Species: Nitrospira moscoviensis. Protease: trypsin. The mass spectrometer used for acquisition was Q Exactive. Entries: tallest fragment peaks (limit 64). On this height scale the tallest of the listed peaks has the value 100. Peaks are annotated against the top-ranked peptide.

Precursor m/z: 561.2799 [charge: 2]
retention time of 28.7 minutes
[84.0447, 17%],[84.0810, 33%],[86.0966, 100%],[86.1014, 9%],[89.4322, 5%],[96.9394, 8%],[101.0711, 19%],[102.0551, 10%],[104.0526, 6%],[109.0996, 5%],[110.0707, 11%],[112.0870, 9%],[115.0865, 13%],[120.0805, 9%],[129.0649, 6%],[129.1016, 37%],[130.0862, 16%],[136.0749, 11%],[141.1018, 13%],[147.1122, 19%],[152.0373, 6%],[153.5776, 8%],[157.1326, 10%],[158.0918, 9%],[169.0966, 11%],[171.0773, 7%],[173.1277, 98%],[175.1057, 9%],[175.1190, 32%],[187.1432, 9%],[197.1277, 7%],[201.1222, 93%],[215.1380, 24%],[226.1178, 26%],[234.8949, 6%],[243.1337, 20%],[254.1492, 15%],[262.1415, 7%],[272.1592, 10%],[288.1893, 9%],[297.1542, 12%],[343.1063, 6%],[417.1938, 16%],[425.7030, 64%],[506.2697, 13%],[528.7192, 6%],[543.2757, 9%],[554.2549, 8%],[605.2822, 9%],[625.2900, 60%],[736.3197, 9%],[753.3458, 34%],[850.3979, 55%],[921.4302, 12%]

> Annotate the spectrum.
immonium E-H2O (84.0447) | immonium L/I (86.0966) | immonium Q (101.0711) | immonium E (102.0551) | immonium R-NH3 (112.0870) | immonium Y (136.0749) | int. AP-CO (141.1018) | y1-NH3 (158.0918) | int. AP (169.0966) | a2 (173.1277) | y1 (175.1190) | b2 (201.1222) | int. PQ (226.1178) | b3-H2O (254.1492) | b3 (272.1592) | int. APQ (297.1542) | y7-NH3²⁺ (417.1938) | y7²⁺ (425.7030) | y4 (554.2549) | y5 (625.2900) | y6-NH3 (736.3197) | y6 (753.3458) | y7 (850.3979) | y8 (921.4302)

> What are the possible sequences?
SLAPQAESYR (prob. 99%)

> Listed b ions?
b2 and b3.

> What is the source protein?
SxtJ (NITMOv2_0345, A0A0K2G748), residues 105 to 114.